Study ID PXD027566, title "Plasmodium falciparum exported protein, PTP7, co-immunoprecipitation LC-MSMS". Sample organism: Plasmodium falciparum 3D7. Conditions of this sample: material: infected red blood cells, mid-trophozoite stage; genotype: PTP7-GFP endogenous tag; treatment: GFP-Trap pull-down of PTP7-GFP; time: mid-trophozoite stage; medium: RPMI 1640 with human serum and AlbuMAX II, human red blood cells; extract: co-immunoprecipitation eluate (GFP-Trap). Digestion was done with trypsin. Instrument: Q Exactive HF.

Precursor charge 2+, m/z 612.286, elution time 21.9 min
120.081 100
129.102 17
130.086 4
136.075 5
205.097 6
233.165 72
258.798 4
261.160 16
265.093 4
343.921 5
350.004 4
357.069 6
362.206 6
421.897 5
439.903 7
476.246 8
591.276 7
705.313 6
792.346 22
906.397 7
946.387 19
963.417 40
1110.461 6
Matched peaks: y3 362.206, y4 476.246, y5 591.276, y6 705.313, y7 792.346, y8 906.397, y9 963.417, y10 1110.461, b2 261.160, y1-18 129.102, y1-17 130.086, y9-17 946.387, a2 233.165, int. FG 205.097, immonium F 120.081
Match: LFGNSNDNNTK
ID confidence: 99%
Formula: C50H78N16O20; Calculated monoisotopic mass: 1222.5578 Da; Organism: Plasmodium falciparum